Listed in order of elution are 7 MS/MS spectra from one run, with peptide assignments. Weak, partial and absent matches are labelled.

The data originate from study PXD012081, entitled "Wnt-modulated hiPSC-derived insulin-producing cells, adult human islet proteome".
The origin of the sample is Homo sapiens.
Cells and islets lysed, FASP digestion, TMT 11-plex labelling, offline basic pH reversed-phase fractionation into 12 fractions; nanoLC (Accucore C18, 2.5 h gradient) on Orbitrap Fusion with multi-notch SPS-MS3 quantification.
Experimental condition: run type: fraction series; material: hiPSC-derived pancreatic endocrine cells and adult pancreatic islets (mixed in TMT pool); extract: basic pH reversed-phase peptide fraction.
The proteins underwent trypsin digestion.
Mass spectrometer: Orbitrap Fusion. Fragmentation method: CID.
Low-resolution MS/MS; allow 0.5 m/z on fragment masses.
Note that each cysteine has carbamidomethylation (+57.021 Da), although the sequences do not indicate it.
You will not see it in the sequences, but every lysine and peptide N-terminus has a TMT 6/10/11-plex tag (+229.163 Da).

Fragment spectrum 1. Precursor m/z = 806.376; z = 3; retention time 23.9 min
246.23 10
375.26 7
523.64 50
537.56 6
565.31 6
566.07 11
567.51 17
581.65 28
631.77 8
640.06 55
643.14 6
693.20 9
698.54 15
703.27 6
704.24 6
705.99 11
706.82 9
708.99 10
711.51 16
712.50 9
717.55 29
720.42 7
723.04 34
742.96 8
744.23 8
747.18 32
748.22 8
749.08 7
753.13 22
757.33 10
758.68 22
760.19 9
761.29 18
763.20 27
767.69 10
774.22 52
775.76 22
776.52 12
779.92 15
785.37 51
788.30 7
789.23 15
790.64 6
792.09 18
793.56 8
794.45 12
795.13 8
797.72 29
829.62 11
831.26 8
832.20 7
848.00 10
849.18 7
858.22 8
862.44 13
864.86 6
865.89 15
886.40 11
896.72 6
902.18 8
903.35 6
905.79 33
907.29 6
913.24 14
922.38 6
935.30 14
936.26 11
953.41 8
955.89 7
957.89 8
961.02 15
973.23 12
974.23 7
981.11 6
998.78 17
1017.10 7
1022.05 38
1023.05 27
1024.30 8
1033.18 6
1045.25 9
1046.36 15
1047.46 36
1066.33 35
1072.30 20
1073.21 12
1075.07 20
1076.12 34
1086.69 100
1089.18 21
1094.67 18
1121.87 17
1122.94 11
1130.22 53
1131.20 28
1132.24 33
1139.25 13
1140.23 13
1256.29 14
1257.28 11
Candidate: GPGASGEQPEPGEAAAGGAAEEAR and a sodium ion in place of a proton (+21.982 Da), position not fixed by the fragments, toss-up
Annotated peaks: y2 at 246.23, y3 at 375.26, y7 at 703.27, y8 at 760.19, y9 at 831.26, y16^2+ at 753.13, y20^2+ at 953.41, y23^2+ at 1066.33, b7 at 785.37, b13^2+ at 723.04, b14^2+ at 758.68, b16^2+ at 829.62, b18^2+ at 886.40, b21^2+ at 1022.05, b22^2+ at 1086.69

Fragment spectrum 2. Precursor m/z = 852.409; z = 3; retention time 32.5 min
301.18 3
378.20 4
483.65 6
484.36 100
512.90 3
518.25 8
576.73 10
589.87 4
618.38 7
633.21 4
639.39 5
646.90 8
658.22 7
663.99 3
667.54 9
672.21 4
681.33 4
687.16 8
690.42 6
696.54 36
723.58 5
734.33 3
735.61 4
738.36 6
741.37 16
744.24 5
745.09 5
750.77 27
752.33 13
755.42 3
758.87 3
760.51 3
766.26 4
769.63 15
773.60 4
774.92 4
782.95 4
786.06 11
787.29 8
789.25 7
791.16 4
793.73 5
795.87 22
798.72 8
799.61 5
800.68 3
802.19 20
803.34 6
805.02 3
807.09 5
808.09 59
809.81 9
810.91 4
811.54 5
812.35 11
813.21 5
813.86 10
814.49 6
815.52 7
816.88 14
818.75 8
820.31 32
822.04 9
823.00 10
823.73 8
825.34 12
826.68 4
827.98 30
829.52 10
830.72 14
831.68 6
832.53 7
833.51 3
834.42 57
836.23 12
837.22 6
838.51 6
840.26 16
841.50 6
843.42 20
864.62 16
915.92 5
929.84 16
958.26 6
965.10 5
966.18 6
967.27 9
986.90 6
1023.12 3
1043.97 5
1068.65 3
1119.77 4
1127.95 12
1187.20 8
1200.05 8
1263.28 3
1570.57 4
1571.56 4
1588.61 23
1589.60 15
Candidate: APKPDGPGGGPGGSHMGGNYGDD, near certain
Elemental formula: C102[13C]8H165N29[15N]2O37S
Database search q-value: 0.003
Annotated peaks: y8 at 827.98, y17^2+ at 766.26, y18 at 1588.61, y22^2+ at 1127.95, b1 at 301.18, b3 at 755.42, b5^2+ at 484.36, b14^2+ at 795.87, b15^2+ at 864.62, b15^3+ at 576.73, b16^2+ at 929.84, b19^3+ at 696.54, b20^3+ at 750.77, b22^3+ at 808.09, y18-H2O^2+ at 786.06, y19-H2O^2+ at 843.42, b4-H2O at 834.42, b13^2+ or y22^3+ at 752.33, y18 isotope at 1589.60

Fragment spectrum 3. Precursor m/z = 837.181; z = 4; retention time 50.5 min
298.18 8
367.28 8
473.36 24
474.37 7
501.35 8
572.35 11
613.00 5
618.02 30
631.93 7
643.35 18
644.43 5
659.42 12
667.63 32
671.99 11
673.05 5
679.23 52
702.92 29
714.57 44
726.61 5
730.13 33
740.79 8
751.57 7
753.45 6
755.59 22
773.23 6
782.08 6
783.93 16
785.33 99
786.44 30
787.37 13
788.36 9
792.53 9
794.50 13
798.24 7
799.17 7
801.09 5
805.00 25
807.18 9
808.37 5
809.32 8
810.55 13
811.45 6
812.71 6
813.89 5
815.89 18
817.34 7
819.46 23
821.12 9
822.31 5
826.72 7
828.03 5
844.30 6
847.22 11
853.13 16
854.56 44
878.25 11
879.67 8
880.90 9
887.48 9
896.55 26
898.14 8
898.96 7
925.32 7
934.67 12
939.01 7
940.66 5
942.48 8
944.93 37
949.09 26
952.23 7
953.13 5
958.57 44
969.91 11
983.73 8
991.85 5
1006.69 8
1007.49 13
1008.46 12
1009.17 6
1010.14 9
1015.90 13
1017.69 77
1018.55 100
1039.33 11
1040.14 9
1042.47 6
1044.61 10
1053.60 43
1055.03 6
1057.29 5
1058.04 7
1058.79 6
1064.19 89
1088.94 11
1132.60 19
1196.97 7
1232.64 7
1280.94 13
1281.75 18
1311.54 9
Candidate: unidentified

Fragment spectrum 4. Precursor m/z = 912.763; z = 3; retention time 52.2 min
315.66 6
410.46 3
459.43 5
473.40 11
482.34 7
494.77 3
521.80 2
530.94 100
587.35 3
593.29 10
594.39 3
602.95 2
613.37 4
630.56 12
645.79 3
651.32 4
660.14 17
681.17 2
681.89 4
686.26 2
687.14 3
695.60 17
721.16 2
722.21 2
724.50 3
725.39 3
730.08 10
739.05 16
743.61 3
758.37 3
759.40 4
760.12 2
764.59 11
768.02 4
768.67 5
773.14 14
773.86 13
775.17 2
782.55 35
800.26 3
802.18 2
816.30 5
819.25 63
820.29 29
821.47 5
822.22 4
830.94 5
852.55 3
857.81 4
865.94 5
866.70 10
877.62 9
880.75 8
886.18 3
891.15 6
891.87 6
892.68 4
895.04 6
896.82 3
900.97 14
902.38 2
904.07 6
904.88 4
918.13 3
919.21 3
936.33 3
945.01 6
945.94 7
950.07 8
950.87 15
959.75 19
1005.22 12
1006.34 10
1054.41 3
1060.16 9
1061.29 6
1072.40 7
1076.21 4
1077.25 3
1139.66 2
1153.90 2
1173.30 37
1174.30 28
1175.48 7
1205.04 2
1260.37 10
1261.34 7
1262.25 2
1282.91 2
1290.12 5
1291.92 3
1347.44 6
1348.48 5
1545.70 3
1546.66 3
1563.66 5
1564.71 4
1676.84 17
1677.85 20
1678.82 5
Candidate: ERDWEN(+0.98)GSNASSPASVPEYTGPR, near certain
Elemental formula: C113[13C]4H175N32[15N]O43
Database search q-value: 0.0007
Annotated peaks: y5 at 593.29, y6 at 722.21, y7 at 819.25, y9 at 1005.22, y11 at 1173.30, y11^2+ at 587.35, y12 at 1260.37, y12^2+ at 630.56, y13 at 1347.44, y17 at 1676.84, b4 at 816.30, b5^2+ at 473.40, b6 at 1060.16, b6^2+ at 530.94, b9^2+ at 660.14, b10^2+ at 695.60, b11^2+ at 739.05, b12 at 1563.66, b12^2+ at 782.55, b14^2+ at 866.70, b16^2+ at 959.75, b18^2+ at 1072.40, b19^2+ at 1153.90, b12-H2O^2+ at 773.14, b15-H2O^2+ at 900.97, b11-H2O^2+ or b11-NH3^2+ at 730.08, b16-NH3^2+ or b16-H2O^2+ at 950.87, y5 isotope at 594.39, y7 isotope at 820.29, y9 isotope at 1006.34, b6 isotope at 1061.29, y11 isotope at 1174.30, y12 isotope at 1261.34, y13 isotope at 1348.48, b12 isotope at 1564.71, y17 isotope at 1677.85

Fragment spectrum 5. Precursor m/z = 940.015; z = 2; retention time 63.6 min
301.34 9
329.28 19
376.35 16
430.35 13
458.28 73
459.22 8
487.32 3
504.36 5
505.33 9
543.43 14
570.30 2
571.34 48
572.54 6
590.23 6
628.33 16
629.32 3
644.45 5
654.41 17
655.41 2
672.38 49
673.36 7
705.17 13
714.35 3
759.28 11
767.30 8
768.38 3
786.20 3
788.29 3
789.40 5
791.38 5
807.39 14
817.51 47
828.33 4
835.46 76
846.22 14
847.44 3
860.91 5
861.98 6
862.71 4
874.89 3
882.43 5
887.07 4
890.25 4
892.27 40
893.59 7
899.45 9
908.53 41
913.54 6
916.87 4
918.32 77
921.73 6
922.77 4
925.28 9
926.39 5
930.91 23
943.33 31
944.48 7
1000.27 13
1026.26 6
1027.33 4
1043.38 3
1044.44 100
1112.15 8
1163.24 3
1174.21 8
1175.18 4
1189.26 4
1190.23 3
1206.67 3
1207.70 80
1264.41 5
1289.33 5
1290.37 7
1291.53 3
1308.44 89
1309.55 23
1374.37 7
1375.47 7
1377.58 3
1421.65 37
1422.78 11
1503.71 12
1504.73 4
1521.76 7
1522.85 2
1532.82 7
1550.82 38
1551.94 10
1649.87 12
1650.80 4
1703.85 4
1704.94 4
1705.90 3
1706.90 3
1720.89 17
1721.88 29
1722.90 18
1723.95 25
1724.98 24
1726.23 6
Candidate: VEITYTPSDGT(-18.01)QK, likely; else VEITYTPSD(-18.01)GTQK, long shot
Annotated peaks, assuming the first: y1 at 376.35, y2 at 504.36, y5 at 759.28, y6 at 846.22, y7 at 943.33, y8 at 1044.44, y9 at 1207.70, y10 at 1308.44, y11 at 1421.65, y12 at 1550.82, b1 at 329.28, b2 at 458.28, b3 at 571.34, b4 at 672.38, b5 at 835.46, b12 at 1503.71, y2-NH3 at 487.32, y3-NH3 at 570.30, y6-H2O at 828.33, y12-H2O at 1532.82, b4-H2O at 654.41, b5-H2O at 817.51, a1 at 301.34, a2 at 430.35, a3 at 543.43, a5 at 807.39, p-H2O^2+ at 930.91, b2 isotope at 459.22, b4-H2O isotope at 655.41, b4 isotope at 673.36, y7 isotope at 944.48, y10 isotope at 1309.55, y11 isotope at 1422.78, b12 isotope at 1504.73, y12 isotope at 1551.94

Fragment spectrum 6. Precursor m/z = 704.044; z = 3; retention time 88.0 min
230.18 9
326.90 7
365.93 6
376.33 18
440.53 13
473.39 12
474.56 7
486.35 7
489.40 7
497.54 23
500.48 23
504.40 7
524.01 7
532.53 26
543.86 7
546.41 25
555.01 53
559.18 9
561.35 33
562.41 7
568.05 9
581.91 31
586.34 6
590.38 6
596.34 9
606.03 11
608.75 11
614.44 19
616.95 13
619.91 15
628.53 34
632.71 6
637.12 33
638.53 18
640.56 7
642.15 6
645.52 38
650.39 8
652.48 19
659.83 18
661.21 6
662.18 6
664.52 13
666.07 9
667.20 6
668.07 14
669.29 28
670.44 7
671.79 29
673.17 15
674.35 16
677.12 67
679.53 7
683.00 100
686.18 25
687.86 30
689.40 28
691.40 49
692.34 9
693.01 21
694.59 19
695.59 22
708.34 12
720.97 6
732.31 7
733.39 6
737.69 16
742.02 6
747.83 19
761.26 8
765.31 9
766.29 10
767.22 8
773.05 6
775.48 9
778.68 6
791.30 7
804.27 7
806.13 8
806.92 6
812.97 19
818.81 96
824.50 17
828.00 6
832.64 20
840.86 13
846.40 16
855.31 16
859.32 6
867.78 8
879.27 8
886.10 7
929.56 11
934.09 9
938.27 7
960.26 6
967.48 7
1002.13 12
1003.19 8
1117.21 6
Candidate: AITHLNNN(+0.98)FM(+15.99)FGQK, toss-up; else AITHLNN(+0.98)NFM(+15.99)FGQK, long shot; else AITHLN(+0.98)NNFM(+15.99)FGQK, long shot
Annotated peaks, assuming the first: y1 at 376.33, y2 at 504.40, y3 at 561.35, y4 at 708.34, y5 at 855.31, y7^2+ at 559.18, b4 at 652.48, b5 at 765.31, b6^2+ at 440.53, b7^2+ at 497.54, b8^2+ at 555.01, b9^2+ at 628.53, b11^2+ at 775.48, y2-H2O at 486.35, y4-NH3 at 691.40, b10-H2O^2+ at 693.01, y3 isotope at 562.41, y4-NH3 isotope at 692.34

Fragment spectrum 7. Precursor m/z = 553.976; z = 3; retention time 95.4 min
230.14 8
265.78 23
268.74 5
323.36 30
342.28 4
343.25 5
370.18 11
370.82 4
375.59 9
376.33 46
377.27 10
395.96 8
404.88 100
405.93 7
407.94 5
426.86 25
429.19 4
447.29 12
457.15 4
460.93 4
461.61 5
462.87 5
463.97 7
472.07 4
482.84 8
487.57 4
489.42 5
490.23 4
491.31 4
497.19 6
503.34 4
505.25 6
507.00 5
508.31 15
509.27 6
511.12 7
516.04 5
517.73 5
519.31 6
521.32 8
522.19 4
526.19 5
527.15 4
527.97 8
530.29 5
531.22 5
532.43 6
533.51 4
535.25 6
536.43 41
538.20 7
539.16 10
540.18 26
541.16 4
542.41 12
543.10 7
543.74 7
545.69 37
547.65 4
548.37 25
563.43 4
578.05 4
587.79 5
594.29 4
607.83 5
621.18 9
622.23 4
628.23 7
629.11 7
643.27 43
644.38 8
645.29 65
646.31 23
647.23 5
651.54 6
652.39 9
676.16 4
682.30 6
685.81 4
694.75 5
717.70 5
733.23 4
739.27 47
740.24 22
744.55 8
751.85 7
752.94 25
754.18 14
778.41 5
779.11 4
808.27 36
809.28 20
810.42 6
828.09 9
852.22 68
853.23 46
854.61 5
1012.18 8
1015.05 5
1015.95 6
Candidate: AAYFGIYD(-18.01)TAK, likely; else AAYFGIYDT(-18.01)AK, long shot
Annotated peaks, assuming the first: y1 at 376.33, y2 at 447.29, y3 at 548.37, y4 at 645.29, y4^2+ at 323.36, y5 at 808.27, y5^2+ at 404.88, b3 at 535.25, b4 at 682.30, b5 at 739.27, b5^2+ at 370.18, b6 at 852.22, b6^2+ at 426.86, b7^2+ at 508.31, b10^2+ at 643.27, y1 isotope at 377.27, y4 isotope at 646.31, b5 isotope at 740.24, y5 isotope at 809.28, b6 isotope at 853.23